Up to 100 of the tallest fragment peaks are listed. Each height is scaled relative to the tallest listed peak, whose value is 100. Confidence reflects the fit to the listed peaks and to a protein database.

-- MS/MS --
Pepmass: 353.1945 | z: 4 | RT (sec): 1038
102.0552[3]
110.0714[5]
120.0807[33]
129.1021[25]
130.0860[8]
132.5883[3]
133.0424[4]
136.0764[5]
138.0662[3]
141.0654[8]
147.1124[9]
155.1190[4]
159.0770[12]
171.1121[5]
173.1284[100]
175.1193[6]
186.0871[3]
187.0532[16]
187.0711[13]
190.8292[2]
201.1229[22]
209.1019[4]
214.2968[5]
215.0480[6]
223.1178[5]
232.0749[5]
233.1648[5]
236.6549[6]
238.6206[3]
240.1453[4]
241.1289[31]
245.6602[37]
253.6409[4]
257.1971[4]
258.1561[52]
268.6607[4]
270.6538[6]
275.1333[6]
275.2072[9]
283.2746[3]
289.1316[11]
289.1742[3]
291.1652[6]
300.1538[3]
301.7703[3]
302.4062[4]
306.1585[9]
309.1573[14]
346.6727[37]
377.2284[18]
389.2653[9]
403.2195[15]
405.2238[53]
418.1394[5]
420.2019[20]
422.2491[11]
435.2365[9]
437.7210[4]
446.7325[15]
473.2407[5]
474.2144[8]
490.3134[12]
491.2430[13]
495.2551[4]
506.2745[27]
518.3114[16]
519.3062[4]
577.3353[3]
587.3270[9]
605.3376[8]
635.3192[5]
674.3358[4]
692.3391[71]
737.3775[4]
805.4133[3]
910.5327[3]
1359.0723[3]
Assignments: 147.1124 (y1); 275.2072 (y2); 435.2365 (y3); 506.2745 (y4); 253.6409 (y4 2+); 635.3192 (y5); 692.3391 (y6); 346.6727 (y6 2+); 805.4133 (y7); 403.2195 (y7 2+); 446.7325 (y8 2+); 258.1561 (b2); 405.2238 (b3); 518.3114 (b4); 605.3376 (b5); 129.1021 (y1-H2O); 130.0860 (y1-NH3); 257.1971 (y2-H2O); 309.1573 (y5-H2O 2+); 674.3358 (y6-H2O); 437.7210 (y8-H2O 2+); 240.1453 (b2-H2O); 241.1289 (b2-NH3); 587.3270 (b5-H2O); 377.2284 (a3); 490.3134 (a4); 159.0770 (internal GE-CO); 171.1121 (internal LG); 173.1284 (internal IS-CO); 187.0711 (internal GE); 201.1229 (internal IS); 232.0749 (internal AC(+57.02)); 289.1316 (internal C(+57.02)K); 300.1538 (internal LGE); 418.1394 (internal GEAC(+57.02)); 102.0552 (E immonium); 120.0807 (F immonium); 133.0424 (C(cam) immonium)
Match: TRFISLGEAC(+57.02)KK
How sure: 0.99
Competing matches: none in contention
Modifications: carbamidomethylation on C10
Chemical formula: C61H104N18O18S
Explained intensity: 73%
Bond coverage: 10 of 11
Neutral mass: 1408.749 Da
Order not shown by the fragments: T1-R2

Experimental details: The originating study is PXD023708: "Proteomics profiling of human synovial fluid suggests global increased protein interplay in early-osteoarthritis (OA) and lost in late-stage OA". The sample comes from Homo sapiens. Hyaluronidase treatment, MARS Hu7 depletion, reduction/alkylation, ethanol precipitation, trypsin digestion, 30 kDa filter and C18 cleanup, iRT spike-in; EASY-nLC 1000 nano C18 125 min gradient on Q Exactive HF-X, DIA and DDA. Conditions of this sample: material: synovial fluid; clinical group: knee osteoarthritis. The digestion used trypsin. Instrument: Q Exactive HF-X, HCD.